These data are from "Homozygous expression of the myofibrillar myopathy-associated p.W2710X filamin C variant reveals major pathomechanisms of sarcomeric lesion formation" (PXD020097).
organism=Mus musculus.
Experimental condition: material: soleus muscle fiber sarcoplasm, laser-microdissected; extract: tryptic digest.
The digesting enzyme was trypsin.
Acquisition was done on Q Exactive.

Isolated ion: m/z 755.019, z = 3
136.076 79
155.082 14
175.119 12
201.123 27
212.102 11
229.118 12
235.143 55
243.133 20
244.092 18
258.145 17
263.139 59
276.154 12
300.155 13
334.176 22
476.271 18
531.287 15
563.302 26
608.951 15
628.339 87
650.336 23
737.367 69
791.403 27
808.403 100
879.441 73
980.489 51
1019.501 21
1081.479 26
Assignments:
276.154 → y2 +EK
476.271 → y4 +SL
563.302 → y5 +S
650.336 → y6 +S
737.367 → y7 +S
808.403 → y8 +A
879.441 → y9 +A
980.489 → y10 +T
263.139 → b2 +YV
334.176 → b3 +A
1081.479 → b9
258.145 → y2-H2O
235.143 → a2
201.123 → int. SL
229.118 → int. LD
243.133 → int. LE
244.092 → int. EN
300.155 → int. ALD
136.076 → imm. Y
Match: YVALDFENEMATAASSSSLEK, probability 99%
PTMs: none
Chemical formula: C97H151N23O37S
Explained intensity: 78%
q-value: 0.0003